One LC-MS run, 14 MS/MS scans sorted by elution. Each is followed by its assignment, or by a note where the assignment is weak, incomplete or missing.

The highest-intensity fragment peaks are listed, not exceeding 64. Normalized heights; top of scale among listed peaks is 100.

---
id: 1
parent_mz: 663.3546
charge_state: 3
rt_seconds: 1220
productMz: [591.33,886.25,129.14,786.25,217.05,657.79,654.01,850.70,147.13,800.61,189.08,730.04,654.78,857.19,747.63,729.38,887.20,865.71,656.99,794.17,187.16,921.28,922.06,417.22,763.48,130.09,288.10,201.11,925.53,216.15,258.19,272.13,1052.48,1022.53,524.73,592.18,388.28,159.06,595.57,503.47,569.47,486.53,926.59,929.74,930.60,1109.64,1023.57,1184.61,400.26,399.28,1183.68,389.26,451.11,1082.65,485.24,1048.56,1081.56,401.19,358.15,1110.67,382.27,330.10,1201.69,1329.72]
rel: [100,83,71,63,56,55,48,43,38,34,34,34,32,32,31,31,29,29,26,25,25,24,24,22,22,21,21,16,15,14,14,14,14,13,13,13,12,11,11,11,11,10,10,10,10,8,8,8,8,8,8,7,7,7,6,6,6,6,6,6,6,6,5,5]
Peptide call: SEAELKQTQALRDELQK selected as M+1
Conf.: 0.99
Close rivals: none
Mods: none
Chemical formula: C83H143N25O31
Intensity explained: 52%
Cleavages seen: 10 of 16
Measured neutral mass: 1987.042 Da (M+1 peak)
Peak identities: 591.33 (y15 3+ or b11-H2O 2+), 886.25 (y15 2+), 129.14 (y1-H2O), 786.25 (y13 2+ or b7), 217.05 (b2), 850.70 (y14 2+), 147.13 (y1), 800.61 (b14 2+), 189.08 (a2), 857.19 (b15 2+), 729.38 (y12 2+), 921.28 (b16 2+), 417.22 (b4), 288.10 (b3), 258.19 (y2-NH3), 388.28 (y3), 486.53 (y8 2+ or y12 3+), 1184.61 (y10-NH3), 399.28 (b4-H2O), 1183.68 (y10-H2O), 451.11 (y7 2+), 1082.65 (y9-H2O), 1201.69 (y10), 1329.72 (y11)

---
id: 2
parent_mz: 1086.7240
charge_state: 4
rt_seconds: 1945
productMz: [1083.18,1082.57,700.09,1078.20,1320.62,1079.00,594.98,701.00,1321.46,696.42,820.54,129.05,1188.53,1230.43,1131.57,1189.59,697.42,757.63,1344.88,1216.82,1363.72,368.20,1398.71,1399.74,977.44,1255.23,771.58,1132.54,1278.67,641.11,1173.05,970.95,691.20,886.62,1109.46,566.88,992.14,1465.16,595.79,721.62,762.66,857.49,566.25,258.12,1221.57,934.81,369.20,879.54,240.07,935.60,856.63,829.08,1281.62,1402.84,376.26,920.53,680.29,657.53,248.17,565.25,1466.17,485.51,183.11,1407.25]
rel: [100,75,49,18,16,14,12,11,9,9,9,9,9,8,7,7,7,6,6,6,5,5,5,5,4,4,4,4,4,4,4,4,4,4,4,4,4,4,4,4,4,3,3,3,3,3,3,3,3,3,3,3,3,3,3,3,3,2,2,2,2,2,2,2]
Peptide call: QEKPVN[Deamidated]GEDKGDSGVDTQNSEGNADEEDPLGPNCYYDKTK
Conf.: 0.85
Close rivals: none of these 0.15
Mods: deamidation on N6
Chemical formula: C178H271N49O76S
Error: +2.3 ppm
Intensity explained: 50%
Cleavages seen: 15 of 39
Measured neutral mass: 4342.867 Da
Peak identities: 1082.57 (p-H2O 4+), 700.09 (y12 2+), 1320.62 (y37 3+), 594.98 (y10 2+), 696.42 (b20 3+), 129.05 (y1-H2O), 1188.53 (y10), 1131.57 (y9), 1189.59 (y10 M+1), 757.63 (y13 2+), 1344.88 (y24 2+), 368.20 (b3-H2O), 1398.71 (y12), 1399.74 (y12 M+1), 771.58 (b15 2+), 1132.54 (y9 M+1), 1173.05 (y21 2+), 886.62 (y15 2+), 1109.46 (b10-NH3), 566.25 (y9 2+), 258.12 (b2), 879.54 (b17 2+), 240.07 (b2-H2O), 829.08 (b16 2+), 1281.62 (b12-NH3), 376.26 (y3), 920.53 (y7), 680.29 (b6-NH3), 248.17 (y2), 565.25 (b5-NH3)

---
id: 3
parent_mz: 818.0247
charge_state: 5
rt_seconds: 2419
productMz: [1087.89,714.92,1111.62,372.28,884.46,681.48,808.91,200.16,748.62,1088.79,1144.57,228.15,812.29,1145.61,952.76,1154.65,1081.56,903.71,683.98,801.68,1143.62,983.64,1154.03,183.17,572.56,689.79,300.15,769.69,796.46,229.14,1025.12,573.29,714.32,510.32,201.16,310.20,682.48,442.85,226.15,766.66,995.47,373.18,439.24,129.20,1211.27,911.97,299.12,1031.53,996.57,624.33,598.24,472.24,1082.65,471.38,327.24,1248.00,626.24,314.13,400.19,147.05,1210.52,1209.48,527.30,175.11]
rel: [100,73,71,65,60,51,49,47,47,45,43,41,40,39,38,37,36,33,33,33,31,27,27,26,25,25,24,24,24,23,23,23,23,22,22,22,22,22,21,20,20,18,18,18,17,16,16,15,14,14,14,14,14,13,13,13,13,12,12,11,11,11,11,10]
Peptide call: QVVEAVQAPVQERPEAEEERDSLGPEQTSSQPLVPKK selected as M+1
Conf.: 0.98
Close rivals: none
Mods: none
Chemical formula: C174H286N50O63
Intensity explained: 42%
Cleavages seen: 15 of 36
Measured neutral mass: 4085.087 Da (M+1 peak)
Peak identities: 1087.89 (y29 3+), 1111.62 (y30 3+), 372.28 (y3), 884.46 (y24 3+), 681.48 (y6), 200.16 (a2), 748.62 (y14 2+), 228.15 (b2), 983.64 (y9), 1154.03 (y31 3+), 510.32 (b5-NH3), 310.20 (b3-NH3), 682.48 (y6 M+1), 766.66 (b14 2+), 995.47 (b18 2+), 373.18 (y3 M+1), 439.24 (b4-NH3), 299.12 (a3), 471.38 (y4), 327.24 (b3), 626.24 (b6), 147.05 (y1), 527.30 (b5)

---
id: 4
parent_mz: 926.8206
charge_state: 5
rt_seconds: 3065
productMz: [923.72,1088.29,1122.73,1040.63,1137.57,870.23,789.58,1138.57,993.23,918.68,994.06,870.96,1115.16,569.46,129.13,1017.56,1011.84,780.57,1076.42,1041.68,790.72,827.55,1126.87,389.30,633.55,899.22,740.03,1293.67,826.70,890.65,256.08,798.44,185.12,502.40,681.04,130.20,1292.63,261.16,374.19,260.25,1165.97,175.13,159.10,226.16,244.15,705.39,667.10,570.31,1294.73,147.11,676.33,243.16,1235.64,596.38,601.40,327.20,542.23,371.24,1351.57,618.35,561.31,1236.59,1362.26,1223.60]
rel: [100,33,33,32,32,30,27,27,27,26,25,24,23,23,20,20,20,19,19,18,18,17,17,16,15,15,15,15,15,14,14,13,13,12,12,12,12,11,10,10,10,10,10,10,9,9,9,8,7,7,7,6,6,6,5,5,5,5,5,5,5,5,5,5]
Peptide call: FNEDRDFQGNHFDQYEEGHLEIEQ[Deamidated]ASLDKPIESDNIGHR
Conf.: 0.70
Close rivals: FNEDRDFQGNHFDQ[Deamidated]YEEGHLEIEQASLDKPIESDNIGHR 0.05; none of these 0.25
Same sequence; the site is what is uncertain.
Measured neutral mass: 4629.067 Da
Peak identities (best match): 1122.73 (b28 3+), 1040.63 (y9), 1137.57 (y10), 870.23 (b21 3+), 789.58 (b19 3+), 1138.57 (y10 M+1), 1115.16 (b18 2+), 569.46 (y10 2+), 1017.56 (b25 3+), 1076.42 (y19 2+), 1041.68 (y9 M+1), 389.30 (b6 2+), 633.55 (y11 2+), 826.70 (y15 2+), 798.44 (y7), 185.12 (y3 2+), 681.04 (b11 2+), 374.19 (b3-NH3), 175.13 (y1), 244.15 (b2-H2O), 596.38 (y5), 1223.60 (b10)

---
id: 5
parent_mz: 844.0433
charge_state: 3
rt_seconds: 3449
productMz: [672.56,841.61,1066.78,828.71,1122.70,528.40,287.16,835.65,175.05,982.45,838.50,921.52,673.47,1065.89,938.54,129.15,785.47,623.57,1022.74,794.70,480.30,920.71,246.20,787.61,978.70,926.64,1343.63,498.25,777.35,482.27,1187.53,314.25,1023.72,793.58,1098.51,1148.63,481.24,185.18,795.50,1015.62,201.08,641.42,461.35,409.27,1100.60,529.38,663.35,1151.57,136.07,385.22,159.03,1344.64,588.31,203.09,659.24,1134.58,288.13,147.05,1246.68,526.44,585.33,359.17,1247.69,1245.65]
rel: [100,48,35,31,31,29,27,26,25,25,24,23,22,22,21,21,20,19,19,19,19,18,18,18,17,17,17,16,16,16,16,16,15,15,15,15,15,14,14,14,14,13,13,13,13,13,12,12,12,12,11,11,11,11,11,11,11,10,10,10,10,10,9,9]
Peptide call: TTEAPCSPGSQQPPS[Phospho]PDELPANVK
Conf.: 0.98
Close rivals: none
Mods: phosphorylation on S15
Chemical formula: C103H165N28O42PS
Error: -0.5 ppm
Intensity explained: 36%
Cleavages seen: 8 of 23
Measured neutral mass: 2529.108 Da
Peak identities: 672.56 (y12 2+), 528.40 (y5), 982.45 (y9), 129.15 (y1-H2O), 623.57 (y12-H3PO4 2+ or y6-H2O), 246.20 (y2), 1343.63 (y12), 482.27 (b5-H2O), 1187.53 (b12), 314.25 (b3-H2O), 1148.63 (y11-H3PO4), 185.18 (b2-H2O), 641.42 (y6), 529.38 (y5 M+1), 385.22 (b4-H2O), 1344.64 (y12 M+1), 203.09 (b2), 147.05 (y1), 1246.68 (y11), 526.44 (y10-H3PO4 2+), 585.33 (b6-H2O or b12-H2O 2+), 1247.69 (y11 M+1), 1245.65 (y12-H3PO4)

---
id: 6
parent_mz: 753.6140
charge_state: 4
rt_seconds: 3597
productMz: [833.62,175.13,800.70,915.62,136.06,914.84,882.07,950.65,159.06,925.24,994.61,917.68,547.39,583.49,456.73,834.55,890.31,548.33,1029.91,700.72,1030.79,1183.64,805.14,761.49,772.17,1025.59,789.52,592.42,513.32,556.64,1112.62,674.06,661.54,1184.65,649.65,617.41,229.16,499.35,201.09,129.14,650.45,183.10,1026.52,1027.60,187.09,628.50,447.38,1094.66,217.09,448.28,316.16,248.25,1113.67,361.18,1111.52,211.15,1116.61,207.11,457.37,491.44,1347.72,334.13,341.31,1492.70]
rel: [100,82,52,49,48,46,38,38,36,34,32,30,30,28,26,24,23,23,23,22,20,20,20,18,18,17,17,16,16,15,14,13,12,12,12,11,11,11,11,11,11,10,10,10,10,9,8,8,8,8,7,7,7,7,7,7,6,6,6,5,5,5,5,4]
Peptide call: no reliable match
Measured neutral mass: 3010.427 Da

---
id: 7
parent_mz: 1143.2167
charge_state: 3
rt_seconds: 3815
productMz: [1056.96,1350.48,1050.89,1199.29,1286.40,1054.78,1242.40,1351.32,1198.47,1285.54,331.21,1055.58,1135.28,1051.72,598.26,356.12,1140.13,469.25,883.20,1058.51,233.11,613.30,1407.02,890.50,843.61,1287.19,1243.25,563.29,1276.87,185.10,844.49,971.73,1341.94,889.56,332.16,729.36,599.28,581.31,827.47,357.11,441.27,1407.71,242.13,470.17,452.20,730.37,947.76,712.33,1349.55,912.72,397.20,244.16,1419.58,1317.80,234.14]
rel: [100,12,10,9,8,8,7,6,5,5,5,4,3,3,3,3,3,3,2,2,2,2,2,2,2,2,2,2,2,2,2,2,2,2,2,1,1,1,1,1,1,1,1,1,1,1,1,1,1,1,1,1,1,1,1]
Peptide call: EMPGSNIESSPEVEERPAVLSALDQSQSQPSK selected as M+1
Conf.: 0.15
Close rivals: EMPGSNIESSPEVEERPAVLSALDQSQ[Deamidated]SQPSK 0.10; EMPGSNIESSPEVEERPAVLSALDQ[Deamidated]SQSQPSK 0.10; none of these 0.65
Measured neutral mass: 3426.628 Da (M+1 peak)
Peak identities (best match): 1198.47 (y22 2+), 1285.54 (y24 2+), 331.21 (y3), 598.26 (b6-H2O), 233.11 (a2), 599.28 (b6-H2O M+1)

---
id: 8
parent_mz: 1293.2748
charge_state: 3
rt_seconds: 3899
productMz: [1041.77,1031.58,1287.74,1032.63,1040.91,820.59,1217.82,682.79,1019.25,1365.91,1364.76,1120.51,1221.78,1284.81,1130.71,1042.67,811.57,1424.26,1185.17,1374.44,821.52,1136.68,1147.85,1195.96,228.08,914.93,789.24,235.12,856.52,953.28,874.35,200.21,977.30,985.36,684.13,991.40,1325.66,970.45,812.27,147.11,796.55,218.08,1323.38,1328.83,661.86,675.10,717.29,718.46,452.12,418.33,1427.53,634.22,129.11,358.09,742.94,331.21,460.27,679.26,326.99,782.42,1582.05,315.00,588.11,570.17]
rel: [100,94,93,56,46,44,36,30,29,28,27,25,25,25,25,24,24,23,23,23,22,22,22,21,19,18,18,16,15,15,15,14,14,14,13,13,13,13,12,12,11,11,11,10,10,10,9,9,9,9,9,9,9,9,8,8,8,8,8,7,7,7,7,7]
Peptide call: NIMTQQKDSFEMEEVQSTEGEAPHVPATCQLSLAK selected as M+1
Conf.: 0.70
Close rivals: NIMTQQ[Deamidated]KDSFEMEEVQSTEGEAPHVPATCQLSLAK 0.15; none of these 0.15
Measured neutral mass: 3876.803 Da (M+1 peak)
Peak identities (best match): 1031.58 (y10), 1032.63 (y10 M+1), 682.79 (y13 2+), 1364.76 (y13), 1221.78 (b21 2+), 1130.71 (y11), 811.57 (y16 2+), 1374.44 (b24 2+), 228.08 (b2), 856.52 (b14 2+), 200.21 (a2 or y2-H2O), 147.11 (y1), 218.08 (y2), 661.86 (b11 2+), 418.33 (y4), 129.11 (y1-H2O), 331.21 (y3), 460.27 (b4), 588.11 (b5), 570.17 (b5-H2O)

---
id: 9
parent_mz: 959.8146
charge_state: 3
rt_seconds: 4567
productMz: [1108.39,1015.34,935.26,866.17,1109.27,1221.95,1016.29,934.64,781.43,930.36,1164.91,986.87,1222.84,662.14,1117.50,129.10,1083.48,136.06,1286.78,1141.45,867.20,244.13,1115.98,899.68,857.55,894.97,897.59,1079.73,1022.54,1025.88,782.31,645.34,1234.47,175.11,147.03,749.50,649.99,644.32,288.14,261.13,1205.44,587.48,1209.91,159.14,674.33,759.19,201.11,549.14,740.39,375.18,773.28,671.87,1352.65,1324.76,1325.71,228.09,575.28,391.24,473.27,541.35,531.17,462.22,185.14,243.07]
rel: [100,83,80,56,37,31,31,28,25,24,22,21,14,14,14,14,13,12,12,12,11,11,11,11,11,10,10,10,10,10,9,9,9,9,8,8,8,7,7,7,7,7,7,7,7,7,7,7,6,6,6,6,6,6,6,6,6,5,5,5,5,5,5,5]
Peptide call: SSMENLWGLQ[Deamidated]PRPSASLLQPTASYSR
Conf.: 0.85
Close rivals: none of these 0.15
Mods: deamidation on Q10
Chemical formula: C125H197N35O41S
Error: +3.2 ppm
Intensity explained: 54%
Cleavages seen: 11 of 25
Measured neutral mass: 2876.422 Da
Peak identities: 1108.39 (y20 2+), 1015.34 (y19 2+), 866.17 (y16 2+), 1221.95 (y22 2+), 781.43 (y7), 930.36 (y17 2+), 1164.91 (y21 2+), 986.87 (y18 2+), 662.14 (b6), 1117.50 (y10-H2O), 136.06 (imm(Y)), 1286.78 (y23 2+), 244.13 (y2-H2O), 1022.54 (y9), 782.31 (y7 M+1), 645.34 (b6-NH3), 175.11 (y1 or b2), 147.03 (a2), 749.50 (b13 2+), 644.32 (b6-H2O), 288.14 (b3-H2O), 159.14 (imm(W)), 549.14 (b5), 740.39 (b13-H2O 2+), 391.24 (y7 2+), 531.17 (b5-H2O)

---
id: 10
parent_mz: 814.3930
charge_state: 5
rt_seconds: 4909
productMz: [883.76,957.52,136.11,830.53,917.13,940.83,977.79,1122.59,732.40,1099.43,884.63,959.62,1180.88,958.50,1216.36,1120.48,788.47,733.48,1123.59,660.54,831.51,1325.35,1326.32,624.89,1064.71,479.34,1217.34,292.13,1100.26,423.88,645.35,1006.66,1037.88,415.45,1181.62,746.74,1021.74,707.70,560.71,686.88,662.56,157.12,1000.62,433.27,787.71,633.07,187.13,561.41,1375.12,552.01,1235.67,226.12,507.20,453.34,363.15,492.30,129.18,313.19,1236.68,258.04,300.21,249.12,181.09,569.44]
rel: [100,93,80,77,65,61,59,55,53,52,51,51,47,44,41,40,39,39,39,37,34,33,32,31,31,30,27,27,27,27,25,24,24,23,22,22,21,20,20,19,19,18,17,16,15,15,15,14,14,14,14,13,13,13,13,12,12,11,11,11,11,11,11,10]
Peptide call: LYRPDSPQYQAVSMAYGEHLMQ[Deamidated]EHLYEPAGLVFAR
Conf.: 0.80
Close rivals: none of these 0.20
Measured neutral mass: 4066.929 Da
Peak identities: 957.52 (b8), 136.11 (imm(Y)), 830.53 (y8), 917.13 (y24 3+), 940.83 (y25 3+), 1122.59 (y10), 732.40 (b6), 1099.43 (y19 2+), 959.62 (y9), 958.50 (b8 M+1), 1120.48 (b9), 733.48 (y7), 1123.59 (y10 M+1), 660.54 (b11 2+), 831.51 (y8 M+1), 624.89 (b10 2+), 479.34 (b8 2+), 645.35 (b5), 1006.66 (y17 2+), 415.45 (b7 2+), 560.71 (b9 2+), 686.88 (y12 2+), 662.56 (y6), 157.12 (y1-H2O), 433.27 (b3), 787.71 (y20 3+), 1375.12 (y24 2+), 1235.67 (y11), 492.30 (y4), 1236.68 (y11 M+1), 249.12 (a2)

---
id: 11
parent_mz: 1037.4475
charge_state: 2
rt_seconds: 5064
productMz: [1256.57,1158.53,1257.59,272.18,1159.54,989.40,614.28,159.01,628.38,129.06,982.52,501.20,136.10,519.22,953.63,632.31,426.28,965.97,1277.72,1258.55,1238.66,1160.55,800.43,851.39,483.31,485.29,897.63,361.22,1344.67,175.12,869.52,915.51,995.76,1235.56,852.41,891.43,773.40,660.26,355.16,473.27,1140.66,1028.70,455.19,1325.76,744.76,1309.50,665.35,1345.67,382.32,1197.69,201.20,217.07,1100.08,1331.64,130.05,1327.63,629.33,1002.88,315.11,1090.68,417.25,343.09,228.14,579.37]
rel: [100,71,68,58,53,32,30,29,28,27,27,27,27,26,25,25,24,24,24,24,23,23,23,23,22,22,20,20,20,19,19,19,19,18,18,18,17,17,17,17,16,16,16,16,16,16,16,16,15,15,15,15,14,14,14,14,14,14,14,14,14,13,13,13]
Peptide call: SATSGDIWPGLSAYDNS[Phospho]PR
Conf.: 0.90
Close rivals: SATSGDIWPGLS[Phospho]AYDNSPR 0.10
Same sequence; the site is what is uncertain.
Mods: phosphorylation on S17
Chemical formula: C86H129N24O34P
Error: -1.7 ppm
Intensity explained: 46%
Cleavages seen: 7 of 18
Measured neutral mass: 2072.880 Da
Peak identities (best match): 1256.57 (y11), 1158.53 (y11-H3PO4), 1257.59 (y11 M+1), 272.18 (y2), 1159.54 (y10), 989.40 (y8), 614.28 (b7-H2O), 501.20 (b6-H2O), 136.10 (imm(Y)), 519.22 (b6), 632.31 (b7), 1160.55 (y10 M+1), 800.43 (b8-H2O), 1344.67 (y12-H3PO4), 175.12 (y1), 915.51 (b9), 891.43 (y8-H3PO4), 1028.70 (p-H2O 2+), 455.19 (y4-H3PO4), 1345.67 (y12-H3PO4 M+1)

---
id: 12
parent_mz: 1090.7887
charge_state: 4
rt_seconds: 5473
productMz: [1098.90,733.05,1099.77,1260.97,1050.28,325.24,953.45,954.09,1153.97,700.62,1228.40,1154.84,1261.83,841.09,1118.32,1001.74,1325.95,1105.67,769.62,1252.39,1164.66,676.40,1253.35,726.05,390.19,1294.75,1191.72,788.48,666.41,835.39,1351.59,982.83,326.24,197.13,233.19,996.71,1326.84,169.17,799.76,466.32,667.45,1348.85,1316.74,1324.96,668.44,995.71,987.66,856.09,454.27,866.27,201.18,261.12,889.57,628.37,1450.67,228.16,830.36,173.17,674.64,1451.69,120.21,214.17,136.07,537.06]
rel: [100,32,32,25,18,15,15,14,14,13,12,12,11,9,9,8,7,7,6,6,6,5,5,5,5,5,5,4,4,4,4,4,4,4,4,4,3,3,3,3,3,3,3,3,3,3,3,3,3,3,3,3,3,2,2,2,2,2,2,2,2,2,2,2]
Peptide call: FQNSSVEDDDDVVFIEPVQPPPSSAPLVADQRPITFTSSK selected as M+1
Conf.: 0.80
Close rivals: none of these 0.20
Measured neutral mass: 4359.126 Da (M+1 peak)
Peak identities: 1098.90 (y21 2+), 733.05 (y21 3+), 1260.97 (y24 2+), 1050.28 (y20 2+), 953.45 (y18 2+), 1153.97 (y22-H2O 2+ or y22-NH3 2+), 700.62 (y20 3+), 1228.40 (b22 2+), 841.09 (y24 3+), 1001.74 (y19 2+), 1252.39 (b11), 1164.66 (y10), 1253.35 (b11 M+1), 390.19 (b3), 1351.59 (b12), 1450.67 (b13), 1451.69 (b13 M+1)

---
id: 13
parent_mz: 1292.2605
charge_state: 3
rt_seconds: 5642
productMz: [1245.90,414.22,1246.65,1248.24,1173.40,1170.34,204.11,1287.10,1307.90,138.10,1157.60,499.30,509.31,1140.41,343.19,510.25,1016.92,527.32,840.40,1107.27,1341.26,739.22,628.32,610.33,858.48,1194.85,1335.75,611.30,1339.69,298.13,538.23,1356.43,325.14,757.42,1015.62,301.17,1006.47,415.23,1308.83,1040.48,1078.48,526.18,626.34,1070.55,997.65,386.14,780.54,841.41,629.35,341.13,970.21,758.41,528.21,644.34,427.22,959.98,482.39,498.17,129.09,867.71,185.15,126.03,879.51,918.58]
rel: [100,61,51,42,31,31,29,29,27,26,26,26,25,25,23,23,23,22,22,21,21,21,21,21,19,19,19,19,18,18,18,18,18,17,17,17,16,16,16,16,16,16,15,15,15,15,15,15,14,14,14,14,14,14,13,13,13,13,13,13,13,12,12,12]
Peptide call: LTQAITETPENSVPEAEVEDDEGWMSHVLQFEDK selected as M+1
Conf.: 0.60
Close rivals: LTQAITETPENSVPEAEVEDDEGWMSHVLQ[Deamidated]FEDK 0.25
Deamidation and a 13C precursor both add about 1 Da.
Measured neutral mass: 3873.760 Da (M+1 peak)
Peak identities (best match): 1245.90 (y21 2+), 414.22 (b4), 1248.24 (y33-H2O 3+), 509.31 (b5-H2O), 343.19 (b3), 527.32 (b5), 840.40 (b8-H2O), 628.32 (b6), 610.33 (b6-H2O), 858.48 (b8), 538.23 (y4), 325.14 (b3-H2O), 757.42 (b7), 1015.62 (y8), 415.23 (b4 M+1), 129.09 (y1-H2O), 918.58 (y15 2+)

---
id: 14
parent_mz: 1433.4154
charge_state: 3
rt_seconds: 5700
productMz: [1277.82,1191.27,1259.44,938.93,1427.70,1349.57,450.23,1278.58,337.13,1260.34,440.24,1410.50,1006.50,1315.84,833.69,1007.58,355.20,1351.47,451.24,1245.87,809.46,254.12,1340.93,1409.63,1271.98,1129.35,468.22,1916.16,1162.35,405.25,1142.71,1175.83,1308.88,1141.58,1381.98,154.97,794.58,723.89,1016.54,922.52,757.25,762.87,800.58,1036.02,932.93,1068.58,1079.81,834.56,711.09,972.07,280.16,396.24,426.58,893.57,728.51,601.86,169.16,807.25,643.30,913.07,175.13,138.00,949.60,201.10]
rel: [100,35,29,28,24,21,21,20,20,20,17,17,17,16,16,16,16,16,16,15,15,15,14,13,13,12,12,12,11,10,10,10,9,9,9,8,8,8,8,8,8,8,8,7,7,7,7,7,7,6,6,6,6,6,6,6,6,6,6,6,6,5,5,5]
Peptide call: not identified
Measured neutral mass: 4297.224 Da

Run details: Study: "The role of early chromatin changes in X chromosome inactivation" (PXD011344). This one is from Mus musculus. The study examines the order of chromatin and transcription changes during X chromosome loss of activity, induced by doxycycline-driven Xist expression in female mouse embryonic stem cells. To find HDAC3 interaction partners, anti-FLAG immunoprecipitations from endogenously 3xFLAG-tagged HDAC3 cells were compared with untagged parental cells by label-free mass spectrometry, in five replicates each. Experimental condition: strain: TX1072 female embryonic stem cell line or derived clone; material: embryonic stem cell nuclear extract; extract: anti-FLAG immunoprecipitation, on-bead digest. Digestion: trypsin. Instrument: Orbitrap Fusion (fragmentation by HCD). Fragment masses are of low resolution, good to about 0.5 m/z.